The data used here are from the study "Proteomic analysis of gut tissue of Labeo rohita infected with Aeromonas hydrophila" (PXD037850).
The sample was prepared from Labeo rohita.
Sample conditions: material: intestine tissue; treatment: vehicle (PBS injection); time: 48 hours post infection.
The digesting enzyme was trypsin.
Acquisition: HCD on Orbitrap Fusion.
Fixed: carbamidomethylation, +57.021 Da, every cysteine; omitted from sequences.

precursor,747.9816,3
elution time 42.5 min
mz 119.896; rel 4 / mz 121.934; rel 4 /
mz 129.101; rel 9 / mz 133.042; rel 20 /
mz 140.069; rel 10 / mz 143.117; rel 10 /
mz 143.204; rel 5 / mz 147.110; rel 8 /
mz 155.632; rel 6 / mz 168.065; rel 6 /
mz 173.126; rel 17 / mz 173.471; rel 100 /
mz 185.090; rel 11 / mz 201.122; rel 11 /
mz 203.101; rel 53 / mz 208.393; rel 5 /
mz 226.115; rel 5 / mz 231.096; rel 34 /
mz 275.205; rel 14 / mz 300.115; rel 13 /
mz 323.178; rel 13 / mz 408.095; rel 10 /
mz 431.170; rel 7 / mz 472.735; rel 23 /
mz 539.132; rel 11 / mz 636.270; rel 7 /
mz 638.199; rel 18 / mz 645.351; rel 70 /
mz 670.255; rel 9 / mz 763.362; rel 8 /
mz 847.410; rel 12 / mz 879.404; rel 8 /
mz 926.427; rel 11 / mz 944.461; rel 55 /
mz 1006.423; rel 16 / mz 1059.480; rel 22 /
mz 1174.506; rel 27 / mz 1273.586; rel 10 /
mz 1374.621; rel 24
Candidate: TECSCMVTVDDPSDPSADKK [0.99]
Mods: only the fixed ones
Matched intensity: 69%
Bonds covered: 11 of 19
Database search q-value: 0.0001
Order taken from the database: T1-E2, C3-C5, M6-V7, S13-D14, P15-D18
Assigned peaks: 129.101 (y1-H2O), 133.042 (imm(C(cam))), 147.110 (y1), 173.126 (int(VT-CO)), 185.090 (int(PS)), 201.122 (int(VT)), 203.101 (a2), 231.096 (b2), 275.205 (y2), 300.115 (int(DPS)), 323.178 (y6(2+)), 408.095 (int(CSC)), 472.735 (y9(2+)), 638.199 (b5), 645.351 (y6), 847.410 (y8), 944.461 (y9), 1006.423 (y18(2+)), 1059.480 (y10), 1174.506 (y11), 1273.586 (y12), 1374.621 (y13)